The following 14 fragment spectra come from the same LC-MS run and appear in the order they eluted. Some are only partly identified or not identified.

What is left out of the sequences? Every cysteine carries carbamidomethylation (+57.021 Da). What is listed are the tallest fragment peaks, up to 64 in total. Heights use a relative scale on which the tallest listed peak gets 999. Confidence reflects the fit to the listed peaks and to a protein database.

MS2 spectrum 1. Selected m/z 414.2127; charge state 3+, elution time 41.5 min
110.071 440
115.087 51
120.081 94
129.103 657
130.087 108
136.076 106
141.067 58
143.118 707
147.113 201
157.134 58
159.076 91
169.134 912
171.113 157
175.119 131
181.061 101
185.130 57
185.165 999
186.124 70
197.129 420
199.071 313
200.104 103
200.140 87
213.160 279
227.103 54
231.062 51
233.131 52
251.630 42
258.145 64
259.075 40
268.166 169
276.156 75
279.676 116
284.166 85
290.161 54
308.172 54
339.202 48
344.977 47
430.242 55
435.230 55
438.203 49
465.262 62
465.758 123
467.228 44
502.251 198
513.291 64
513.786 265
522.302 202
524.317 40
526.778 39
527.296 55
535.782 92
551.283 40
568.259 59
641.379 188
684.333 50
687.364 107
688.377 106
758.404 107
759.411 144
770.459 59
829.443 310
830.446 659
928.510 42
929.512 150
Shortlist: no peptide assigned
Measured neutral mass: 1239.616 Da

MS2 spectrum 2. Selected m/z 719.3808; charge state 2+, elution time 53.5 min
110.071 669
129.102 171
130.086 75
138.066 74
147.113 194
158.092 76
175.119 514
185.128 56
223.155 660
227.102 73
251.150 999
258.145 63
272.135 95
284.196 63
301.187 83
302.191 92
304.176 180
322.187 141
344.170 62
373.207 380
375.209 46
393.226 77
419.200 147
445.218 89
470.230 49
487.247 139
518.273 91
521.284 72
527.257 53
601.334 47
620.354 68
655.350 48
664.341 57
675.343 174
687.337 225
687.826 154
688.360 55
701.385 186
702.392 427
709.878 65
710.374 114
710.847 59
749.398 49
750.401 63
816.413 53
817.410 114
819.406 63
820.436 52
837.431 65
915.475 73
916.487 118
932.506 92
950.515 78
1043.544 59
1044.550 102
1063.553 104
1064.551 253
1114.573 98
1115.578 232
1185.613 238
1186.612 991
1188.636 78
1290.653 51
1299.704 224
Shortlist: {"HLAAQVESINPEK picked at isotope +2": "99%"}
Modified residues: none; Backbone bonds with an ion: 9 of 12; Measured neutral mass: 1436.747 Da (M+2 peak)
Ions assigned: 110.071 = immonium H, 129.102 = y1-H2O, 130.086 = y1-NH3, 147.113 = y1, 185.128 = int. LA, 223.155 = a2, 227.102 = int. PE, 251.150 = b2, 258.145 = y2-H2O, 304.176 = b3-H2O, 322.187 = b3, 373.207 = y3, 375.209 = b4-H2O, 393.226 = b4, 470.230 = y4-NH3, 487.247 = y4, 521.284 = b5, 620.354 = b6, 709.878 = p-NH3++, 710.374 = p-NH3++ 13C, 749.398 = b7, 750.401 = b7 13C, 816.413 = y7, 817.410 = y7 13C, 819.406 = b8-NH3, 915.475 = y8, 916.487 = y8 13C, 1043.544 = y9, 1044.550 = y9 13C, 1063.553 = b10, 1064.551 = b10 13C, 1114.573 = y10, 1115.578 = y10 13C, 1185.613 = y11, 1186.612 = y11 13C

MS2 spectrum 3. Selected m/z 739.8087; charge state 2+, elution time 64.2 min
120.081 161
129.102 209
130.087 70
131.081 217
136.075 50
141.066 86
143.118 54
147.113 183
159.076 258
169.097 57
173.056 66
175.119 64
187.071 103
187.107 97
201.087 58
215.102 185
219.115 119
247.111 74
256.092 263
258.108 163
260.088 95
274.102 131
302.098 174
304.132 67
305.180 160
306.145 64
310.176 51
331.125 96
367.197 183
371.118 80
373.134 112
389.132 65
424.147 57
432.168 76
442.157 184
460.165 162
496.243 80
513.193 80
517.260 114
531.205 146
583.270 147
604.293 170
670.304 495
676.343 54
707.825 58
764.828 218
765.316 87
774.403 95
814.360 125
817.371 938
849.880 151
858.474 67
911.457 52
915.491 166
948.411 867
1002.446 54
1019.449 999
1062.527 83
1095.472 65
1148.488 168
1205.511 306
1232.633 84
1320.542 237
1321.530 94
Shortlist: {"ASN[Deamidated]GEAMFSSEGYK": "99%"}
Modified residues: deamidation on N3; Mass error: -0.2 ppm; Backbone bonds with an ion: 12 of 13; Measured neutral mass: 1477.603 Da
Ions assigned: 120.081 = immonium F, 129.102 = y1-H2O, 130.087 = y1-NH3, 131.081 = a2, 136.075 = immonium Y, 141.066 = b2-H2O, 147.113 = y1, 159.076 = b2, 173.056 = int. N[Deamidated]G, 187.071 = int. GE, 201.087 = int. EA, 256.092 = b3-H2O, 258.108 = int. GEA, 260.088 = int. SN[Deamidated]G, 274.102 = b3, 302.098 = int. N[Deamidated]GE, 310.176 = y2, 331.125 = b4, 367.197 = y3, 373.134 = int. N[Deamidated]GEA, 389.132 = int. SN[Deamidated]GE, 432.168 = a5, 442.157 = b5-H2O, 460.165 = b5, 496.243 = y4, 513.193 = b6-H2O, 531.205 = b6, 583.270 = y5, 670.304 = y6, 817.371 = y7, 948.411 = y8, 1019.449 = y9, 1148.488 = y10, 1205.511 = y11, 1320.542 = y12

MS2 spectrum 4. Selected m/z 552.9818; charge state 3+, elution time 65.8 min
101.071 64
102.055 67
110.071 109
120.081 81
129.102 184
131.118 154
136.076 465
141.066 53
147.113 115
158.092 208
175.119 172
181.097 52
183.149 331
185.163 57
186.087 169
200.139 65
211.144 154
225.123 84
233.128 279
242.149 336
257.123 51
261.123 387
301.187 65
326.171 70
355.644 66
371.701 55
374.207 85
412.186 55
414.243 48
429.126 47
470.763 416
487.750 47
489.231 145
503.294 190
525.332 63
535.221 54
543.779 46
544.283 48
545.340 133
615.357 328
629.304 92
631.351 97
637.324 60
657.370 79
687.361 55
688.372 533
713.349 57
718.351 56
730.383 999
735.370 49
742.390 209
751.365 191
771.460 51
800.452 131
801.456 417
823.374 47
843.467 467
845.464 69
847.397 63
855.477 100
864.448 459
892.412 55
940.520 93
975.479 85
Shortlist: {"NAAKPM[Oxidation]IIIGQGALSR picked at isotope +1": "90%", "NASKPMIIIGQGALSR picked at isotope +1": "10%"}
Modified residues: oxidation on M6; Backbone bonds with an ion: 9 of 15; Measured neutral mass: 1655.924 Da (M+1 peak)
Ions assigned for the first candidate: 101.071 = immonium Q, 158.092 = a2, 175.119 = y1, 186.087 = b2, 233.128 = b5-NH3++, 242.149 = int. GAL, 257.123 = b3, 371.701 = b7++, 374.207 = int. M[Oxidation]II, 503.294 = y5, 629.304 = b6, 631.351 = y6, 688.372 = y7, 742.390 = b7, 801.456 = y8, 855.477 = b8

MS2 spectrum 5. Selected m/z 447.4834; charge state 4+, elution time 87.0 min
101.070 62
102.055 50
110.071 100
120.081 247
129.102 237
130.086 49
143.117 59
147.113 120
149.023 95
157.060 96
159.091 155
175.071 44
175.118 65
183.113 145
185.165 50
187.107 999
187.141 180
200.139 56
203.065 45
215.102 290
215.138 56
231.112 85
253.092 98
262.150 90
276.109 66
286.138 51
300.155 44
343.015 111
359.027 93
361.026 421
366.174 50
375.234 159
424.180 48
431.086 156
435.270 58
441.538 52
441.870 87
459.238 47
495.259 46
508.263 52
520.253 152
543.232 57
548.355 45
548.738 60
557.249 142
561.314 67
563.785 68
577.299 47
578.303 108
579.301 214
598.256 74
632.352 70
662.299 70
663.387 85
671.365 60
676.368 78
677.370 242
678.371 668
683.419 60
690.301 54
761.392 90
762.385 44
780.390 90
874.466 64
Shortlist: {"SDELHDQGLKDLFLR picked at isotope +1": "80%"}
Measured neutral mass: 1785.904 Da (M+1 peak)
Ions assigned: 101.070 = immonium Q, 102.055 = immonium E, 110.071 = immonium H, 120.081 = immonium F, 175.071 = a2, 175.118 = y1, 203.065 = b2, 435.270 = y3, 548.355 = y4, 663.387 = y5, 671.365 = y11++

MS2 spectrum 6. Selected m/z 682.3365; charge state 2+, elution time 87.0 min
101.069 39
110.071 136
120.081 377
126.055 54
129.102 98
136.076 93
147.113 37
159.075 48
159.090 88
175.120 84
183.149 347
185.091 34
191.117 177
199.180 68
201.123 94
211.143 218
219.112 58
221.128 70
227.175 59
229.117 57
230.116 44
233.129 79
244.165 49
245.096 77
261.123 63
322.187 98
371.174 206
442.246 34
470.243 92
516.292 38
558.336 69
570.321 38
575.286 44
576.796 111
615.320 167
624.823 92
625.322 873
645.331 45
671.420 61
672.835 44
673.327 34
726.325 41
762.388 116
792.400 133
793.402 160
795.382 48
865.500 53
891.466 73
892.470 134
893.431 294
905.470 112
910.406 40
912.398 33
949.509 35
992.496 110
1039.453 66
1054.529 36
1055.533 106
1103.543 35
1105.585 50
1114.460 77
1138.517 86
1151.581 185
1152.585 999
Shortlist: {"CPLVMFPASGGAR picked at isotope +1": "99%"}
Modified residues: only the fixed ones; Backbone bonds with an ion: 6 of 12; Measured neutral mass: 1362.658 Da (M+1 peak)
Ions assigned: 120.081 = immonium F, 175.120 = y1, 371.174 = b3, 442.246 = a4, 470.243 = b4, 615.320 = y7, 672.835 = p-H2O++, 673.327 = p-NH3++, 762.388 = y8, 893.431 = y9, 992.496 = y10, 1105.585 = y11

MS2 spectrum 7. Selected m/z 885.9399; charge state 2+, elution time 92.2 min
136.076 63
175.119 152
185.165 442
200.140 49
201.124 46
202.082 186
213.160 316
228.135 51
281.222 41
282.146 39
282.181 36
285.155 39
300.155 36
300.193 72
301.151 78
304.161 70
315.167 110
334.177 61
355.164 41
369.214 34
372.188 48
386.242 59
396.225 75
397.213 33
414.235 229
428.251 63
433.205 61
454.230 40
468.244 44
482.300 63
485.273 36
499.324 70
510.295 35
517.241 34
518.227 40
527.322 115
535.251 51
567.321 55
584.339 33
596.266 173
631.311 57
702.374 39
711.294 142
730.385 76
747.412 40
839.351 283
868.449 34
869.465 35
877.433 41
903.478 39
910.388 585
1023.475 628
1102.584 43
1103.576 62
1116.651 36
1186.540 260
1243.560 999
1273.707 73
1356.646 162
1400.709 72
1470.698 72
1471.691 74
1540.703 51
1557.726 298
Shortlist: {"IVSNLGYLAQDYEER picked at isotope +1": "99%"}
Modified residues: none; Backbone bonds with an ion: 13 of 14; Measured neutral mass: 1769.865 Da (M+1 peak)
Ions assigned: 136.076 = immonium Y, 175.119 = y1, 185.165 = a2, 200.140 = int. NL-CO, 202.082 = int. SN, 213.160 = b2, 228.135 = int. NL, 282.181 = b3-H2O, 285.155 = int. NLG, 300.193 = b3, 301.151 = int. VSN, 304.161 = y2, 315.167 = int. SNL, 334.177 = int. LGY, 372.188 = int. SNLG, 386.242 = a4, 396.225 = b4-H2O, 397.213 = b4-NH3, 414.235 = b4, 433.205 = y3, 499.324 = a5, 510.295 = b5-NH3, 527.322 = b5, 567.321 = b6-NH3, 584.339 = b6, 596.266 = y4, 711.294 = y5, 730.385 = b7-NH3, 747.412 = b7, 839.351 = y6, 910.388 = y7, 1023.475 = y8, 1186.540 = y9, 1243.560 = y10, 1356.646 = y11, 1470.698 = y12, 1471.691 = y12 13C, 1540.703 = y13-NH3, 1557.726 = y13

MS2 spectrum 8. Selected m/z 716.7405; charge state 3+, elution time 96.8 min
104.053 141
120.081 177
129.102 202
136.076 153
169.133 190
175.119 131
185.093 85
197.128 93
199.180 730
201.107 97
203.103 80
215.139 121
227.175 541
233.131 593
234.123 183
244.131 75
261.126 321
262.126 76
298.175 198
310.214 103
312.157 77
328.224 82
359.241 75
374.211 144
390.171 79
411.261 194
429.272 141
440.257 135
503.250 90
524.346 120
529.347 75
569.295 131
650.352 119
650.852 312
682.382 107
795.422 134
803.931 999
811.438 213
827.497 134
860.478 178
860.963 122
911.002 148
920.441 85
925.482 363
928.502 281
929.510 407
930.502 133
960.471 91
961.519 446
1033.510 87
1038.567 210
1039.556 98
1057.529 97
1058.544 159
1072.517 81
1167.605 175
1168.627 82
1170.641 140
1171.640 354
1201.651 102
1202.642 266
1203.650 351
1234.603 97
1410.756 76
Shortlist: {"ILTTLPVDKEINGN[Ammonia-loss]GAGIAIR": "65%"}
Measured neutral mass: 2147.200 Da
Ions assigned: 169.133 = int. PV-CO, 175.119 = y1, 185.093 = int. TT-H2O, 197.128 = int. PV, 199.180 = a2, 203.103 = int. TT, 215.139 = int. LT, 227.175 = b2, 244.131 = int. DK, 310.214 = b3-H2O, 312.157 = int. PVD, 328.224 = b3, 359.241 = y3, 411.261 = b4-H2O, 429.272 = b4, 524.346 = b5-H2O, 529.347 = y5, 569.295 = int. PVDKE, 682.382 = int. PVDKEI, 795.422 = y16-NH3++, 803.931 = y16++, 811.438 = y9, 860.478 = y17++, 911.002 = y18++, 925.482 = y10, 961.519 = y19++, 1038.567 = y11, 1167.605 = y12, 1410.756 = y14

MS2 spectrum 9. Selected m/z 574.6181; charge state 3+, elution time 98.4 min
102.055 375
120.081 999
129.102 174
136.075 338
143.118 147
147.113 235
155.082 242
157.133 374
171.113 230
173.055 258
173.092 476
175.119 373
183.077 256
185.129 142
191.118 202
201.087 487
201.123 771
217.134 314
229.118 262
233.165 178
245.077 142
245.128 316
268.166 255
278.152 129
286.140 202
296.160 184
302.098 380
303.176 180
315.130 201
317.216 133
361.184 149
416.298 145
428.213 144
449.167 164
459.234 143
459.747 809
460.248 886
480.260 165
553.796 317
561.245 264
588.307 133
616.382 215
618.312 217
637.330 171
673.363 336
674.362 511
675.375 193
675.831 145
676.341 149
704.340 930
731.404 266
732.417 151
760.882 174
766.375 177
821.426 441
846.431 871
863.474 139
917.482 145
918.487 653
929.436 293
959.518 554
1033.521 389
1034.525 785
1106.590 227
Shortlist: {"EAIGDEFLDDAEKLR picked at isotope +1": "99%"}
Modified residues: none; Backbone bonds with an ion: 11 of 14; Measured neutral mass: 1720.832 Da (M+1 peak)
Ions assigned: 102.055 = a1, 120.081 = immonium F, 173.092 = a2, 175.119 = y1, 183.077 = b2-H2O, 201.087 = b2, 286.140 = int. IGD, 296.160 = b3-H2O, 302.098 = int. GDE, 416.298 = y3, 449.167 = int. GDEF, 480.260 = y8++, 553.796 = y9++, 616.382 = y5, 618.312 = y10++, 675.831 = y11++, 704.340 = y12++, 731.404 = y6, 760.882 = y13++, 846.431 = y7, 959.518 = y8, 1106.590 = y9

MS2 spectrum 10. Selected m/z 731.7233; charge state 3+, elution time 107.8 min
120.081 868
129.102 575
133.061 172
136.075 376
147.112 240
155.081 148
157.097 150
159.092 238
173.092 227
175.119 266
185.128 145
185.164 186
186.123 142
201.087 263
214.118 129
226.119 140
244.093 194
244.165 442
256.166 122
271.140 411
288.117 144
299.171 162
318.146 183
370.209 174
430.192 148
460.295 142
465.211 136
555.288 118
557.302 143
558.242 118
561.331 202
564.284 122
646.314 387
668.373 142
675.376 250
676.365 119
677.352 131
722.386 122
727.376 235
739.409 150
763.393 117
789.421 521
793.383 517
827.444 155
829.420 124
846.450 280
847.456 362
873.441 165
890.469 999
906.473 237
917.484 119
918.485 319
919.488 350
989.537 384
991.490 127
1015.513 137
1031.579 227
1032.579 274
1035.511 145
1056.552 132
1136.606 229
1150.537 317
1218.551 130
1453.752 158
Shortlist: {"GVNVNAIAPGYFVTNNTTALR picked at isotope +1": "99%"}
Modified residues: none; Backbone bonds with an ion: 13 of 20; Measured neutral mass: 2192.148 Da (M+1 peak)
Ions assigned: 120.081 = immonium F, 129.102 = a2, 136.075 = immonium Y, 155.081 = int. PG, 157.097 = b2, 173.092 = int. TA, 175.119 = y1, 185.128 = int. AI, 186.123 = int. VN-CO, 214.118 = int. VN, 226.119 = int. APG, 256.166 = int. AIA, 271.140 = b3, 299.171 = int. NAI, 318.146 = int. PGY, 370.209 = b4, 465.211 = int. PGYF, 555.288 = b6, 561.331 = y5, 564.284 = int. PGYFV, 668.373 = b7, 675.376 = y6, 722.386 = b8-NH3, 727.376 = y13++, 739.409 = b8, 789.421 = y7, 873.441 = y8-NH3, 890.469 = y8, 989.537 = y9, 1056.552 = b11, 1136.606 = y10, 1453.752 = y13

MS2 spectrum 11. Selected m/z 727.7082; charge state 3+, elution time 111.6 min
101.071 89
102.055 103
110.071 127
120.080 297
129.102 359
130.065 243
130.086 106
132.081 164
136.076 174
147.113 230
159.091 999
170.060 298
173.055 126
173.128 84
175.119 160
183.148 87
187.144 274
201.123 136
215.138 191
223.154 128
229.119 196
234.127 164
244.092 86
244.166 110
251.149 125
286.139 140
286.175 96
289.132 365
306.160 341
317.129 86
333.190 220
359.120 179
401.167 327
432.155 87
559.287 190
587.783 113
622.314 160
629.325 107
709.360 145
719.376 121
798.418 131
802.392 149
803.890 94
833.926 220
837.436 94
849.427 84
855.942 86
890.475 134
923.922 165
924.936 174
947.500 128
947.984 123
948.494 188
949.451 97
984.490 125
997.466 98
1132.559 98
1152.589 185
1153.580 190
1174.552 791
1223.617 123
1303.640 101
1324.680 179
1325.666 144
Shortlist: {"GDIDIASALTASDLATFQDKK picked at isotope +1": "99%"}
Modified residues: none; Backbone bonds with an ion: 12 of 20; Measured neutral mass: 2180.103 Da (M+1 peak)
Ions assigned: 101.071 = immonium Q, 120.080 = immonium F, 129.102 = y1-H2O, 130.086 = y1-NH3, 147.113 = y1, 173.055 = b2, 286.139 = b3, 286.175 = int. ALT, 333.190 = y5++, 401.167 = b4, 719.376 = y13++, 798.418 = y15++, 833.926 = y16++, 837.436 = y7, 890.475 = y17++, 947.984 = y18++, 948.494 = y18++ 13C, 1152.589 = y10, 1223.617 = y11, 1324.680 = y12, 1325.666 = b14-H2O

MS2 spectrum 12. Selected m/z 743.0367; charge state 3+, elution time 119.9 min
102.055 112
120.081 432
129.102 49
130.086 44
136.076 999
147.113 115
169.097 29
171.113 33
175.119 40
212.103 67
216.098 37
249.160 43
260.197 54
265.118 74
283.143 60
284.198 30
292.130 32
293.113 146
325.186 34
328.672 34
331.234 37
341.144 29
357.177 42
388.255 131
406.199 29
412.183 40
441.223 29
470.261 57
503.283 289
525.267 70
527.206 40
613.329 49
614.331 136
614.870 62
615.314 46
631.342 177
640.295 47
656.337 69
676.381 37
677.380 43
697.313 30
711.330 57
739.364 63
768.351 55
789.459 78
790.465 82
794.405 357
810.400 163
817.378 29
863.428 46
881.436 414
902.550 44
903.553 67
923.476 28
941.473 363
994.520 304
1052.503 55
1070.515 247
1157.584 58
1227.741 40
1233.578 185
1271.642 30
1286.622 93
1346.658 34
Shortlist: {"IGIADPDGAALYEFYQN[Deamidated]GALK": "99%"}
Modified residues: deamidation on N17; Mass error: +1.7 ppm; Backbone bonds with an ion: 16 of 20; Measured neutral mass: 2226.088 Da
Ions assigned: 102.055 = immonium E, 120.081 = immonium F, 129.102 = y1-H2O, 130.086 = y1-NH3, 136.076 = immonium Y, 147.113 = y1, 171.113 = b2, 260.197 = y2, 265.118 = int. YE-CO, 284.198 = b3, 292.130 = int. YQ, 293.113 = int. YE, 331.234 = y3, 341.144 = int. PDGA, 357.177 = int. GIAD, 388.255 = y4, 406.199 = int. LYE, 412.183 = int. PDGAA, 470.261 = b5, 503.283 = y5, 525.267 = int. PDGAAL, 631.342 = y6, 739.364 = b8, 794.405 = y7, 810.400 = b9, 863.428 = b10-H2O, 881.436 = b10, 941.473 = y8, 994.520 = b11, 1052.503 = y9-H2O, 1070.515 = y9, 1157.584 = b12, 1233.578 = y10, 1286.622 = b13, 1346.658 = y11

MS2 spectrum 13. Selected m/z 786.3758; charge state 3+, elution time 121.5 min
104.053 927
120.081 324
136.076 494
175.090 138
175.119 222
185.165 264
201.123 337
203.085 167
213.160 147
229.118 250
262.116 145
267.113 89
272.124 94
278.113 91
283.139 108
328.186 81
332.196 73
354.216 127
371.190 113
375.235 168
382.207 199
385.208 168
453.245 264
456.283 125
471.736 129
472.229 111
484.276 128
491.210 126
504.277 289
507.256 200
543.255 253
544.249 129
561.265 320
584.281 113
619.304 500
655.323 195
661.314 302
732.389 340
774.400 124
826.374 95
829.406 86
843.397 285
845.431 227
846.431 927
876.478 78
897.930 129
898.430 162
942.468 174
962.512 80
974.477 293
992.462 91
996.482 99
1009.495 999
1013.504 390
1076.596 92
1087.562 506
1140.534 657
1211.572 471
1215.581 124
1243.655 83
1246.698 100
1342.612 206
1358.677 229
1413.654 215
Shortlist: {"EVFNAPGAGVAMAMYNLDESIR picked at isotope +2": "98%"}
Modified residues: none; Backbone bonds with an ion: 14 of 21; Measured neutral mass: 2356.106 Da (M+2 peak)
Ions assigned: 104.053 = immonium M, 120.081 = immonium F, 136.076 = immonium Y, 175.090 = int. AM-CO, 175.119 = y1, 201.123 = a2, 203.085 = int. AM, 229.118 = b2, 262.116 = int. FN, 278.113 = int. YN, 283.139 = int. NAP, 375.235 = y3, 382.207 = int. PGAGV, 453.245 = int. PGAGVA, 504.277 = y4, 543.255 = b5-H2O, 561.265 = b5, 619.304 = y5, 732.389 = y6, 826.374 = b9-NH3, 829.406 = y7-NH3, 843.397 = b9, 846.431 = y7, 897.930 = y17++, 898.430 = y17++ 13C, 942.468 = b10, 992.462 = y8-NH3, 996.482 = b11-NH3, 1009.495 = y8, 1013.504 = b11, 1140.534 = y9, 1211.572 = y10, 1215.581 = b13, 1342.612 = y11, 1413.654 = y12

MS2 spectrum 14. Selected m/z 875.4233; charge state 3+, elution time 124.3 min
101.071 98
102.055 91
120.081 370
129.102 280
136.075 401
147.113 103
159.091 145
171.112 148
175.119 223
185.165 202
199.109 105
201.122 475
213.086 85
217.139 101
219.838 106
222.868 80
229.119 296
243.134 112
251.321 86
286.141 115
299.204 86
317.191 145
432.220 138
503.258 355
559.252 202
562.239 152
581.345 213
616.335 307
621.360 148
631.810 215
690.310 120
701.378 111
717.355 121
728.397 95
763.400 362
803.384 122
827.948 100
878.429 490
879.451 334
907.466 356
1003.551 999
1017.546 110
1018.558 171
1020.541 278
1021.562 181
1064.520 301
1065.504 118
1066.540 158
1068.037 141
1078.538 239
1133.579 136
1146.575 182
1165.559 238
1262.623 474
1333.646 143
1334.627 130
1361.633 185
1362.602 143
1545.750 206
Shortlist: {"DLFDAAGLKM[Oxidation]PDAPTWDFIADAAR picked at isotope +1": "99%"}
Modified residues: oxidation on M10; Backbone bonds with an ion: 15 of 23; Measured neutral mass: 2623.248 Da (M+1 peak)
Ions assigned: 120.081 = immonium F, 159.091 = immonium W, 171.112 = int. GL, 175.119 = y1, 199.109 = int. PT, 201.122 = a2, 213.086 = int. PD, 229.119 = b2, 317.191 = y3, 432.220 = y4, 503.258 = y5, 616.335 = y6, 631.810 = y11++, 690.310 = b7, 763.400 = y7, 803.384 = b8, 878.429 = y8, 1064.520 = y9, 1078.538 = b10, 1165.559 = y10, 1262.623 = y11, 1333.646 = y12, 1361.633 = b13, 1545.750 = y14

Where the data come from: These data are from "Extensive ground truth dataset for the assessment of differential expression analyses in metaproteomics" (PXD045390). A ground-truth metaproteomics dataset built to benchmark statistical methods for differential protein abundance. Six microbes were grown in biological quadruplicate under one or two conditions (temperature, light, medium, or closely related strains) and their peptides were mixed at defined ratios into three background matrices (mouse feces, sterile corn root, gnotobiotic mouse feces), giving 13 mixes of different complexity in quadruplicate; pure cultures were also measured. Enzyme: trypsin. Which instrument and fragmentation? Orbitrap Exploris 480 and HCD.